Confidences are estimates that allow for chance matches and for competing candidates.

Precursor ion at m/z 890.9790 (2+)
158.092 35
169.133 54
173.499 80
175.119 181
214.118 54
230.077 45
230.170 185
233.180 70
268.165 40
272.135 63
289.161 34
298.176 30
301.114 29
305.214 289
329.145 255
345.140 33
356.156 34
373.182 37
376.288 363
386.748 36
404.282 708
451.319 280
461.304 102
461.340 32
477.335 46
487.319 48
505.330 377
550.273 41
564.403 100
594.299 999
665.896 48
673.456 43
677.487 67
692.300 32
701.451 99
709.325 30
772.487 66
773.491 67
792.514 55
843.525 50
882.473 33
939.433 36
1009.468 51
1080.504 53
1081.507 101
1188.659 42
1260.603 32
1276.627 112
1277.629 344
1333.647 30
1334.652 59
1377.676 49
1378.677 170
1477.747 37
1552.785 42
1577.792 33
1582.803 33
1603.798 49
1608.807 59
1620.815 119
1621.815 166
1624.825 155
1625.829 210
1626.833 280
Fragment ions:
y1 +R: 175.119
y2 +N: 289.161
y5 +GFT: 594.299
y6 +D: 709.325
y9 +ATQ: 1009.468
y10 +A: 1080.504
y12 +PV: 1276.627
y13 +T: 1377.676
b1 +[TMTpro]-V: 404.282
b2 +T: 505.330
b4 +PV: 701.451
b5 +A: 772.487
b6 +A: 843.525
y1-NH3: 158.092
y2-NH3: 272.135
y3-NH3: 373.182
y6-NH3: 692.300
b2-H2O: 487.319
a1: 376.288
a2: 477.335
a4: 673.456
parent-NH3^2+: 882.473
int(PVA): 268.165
int(TPV): 298.176
int(QDG): 301.114
int(TQD): 345.140
cleaved tag: 305.214
Top hit: [TMTpro]-VTPVAATQDGFTNR - 0.99
Mods: a TMTpro tag on the N-terminus
Formula: C71[13C]7H126N20[15N]2O25
Theoretical neutral mass: 1779.9440 Da
Error: -0.3 ppm
Matched intensity: 52%
Backbone bonds with an ion: 9 of 13
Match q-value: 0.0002
Protein match: Secretogranin-3 (Scg3, P47868)
Protein positions: 233-246
Residues whose order the peaks leave open: P3-V4, T7-Q8, G10-T12

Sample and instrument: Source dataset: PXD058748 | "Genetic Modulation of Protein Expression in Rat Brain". The biological source of the sample is Rattus norvegicus. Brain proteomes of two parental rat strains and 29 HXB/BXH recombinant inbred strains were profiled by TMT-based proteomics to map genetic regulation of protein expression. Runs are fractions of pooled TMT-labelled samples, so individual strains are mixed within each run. Recorded for this sample: material: whole brain. Cleavage enzyme: trypsin. Spectra from Orbitrap Fusion, fragmentation method HCD.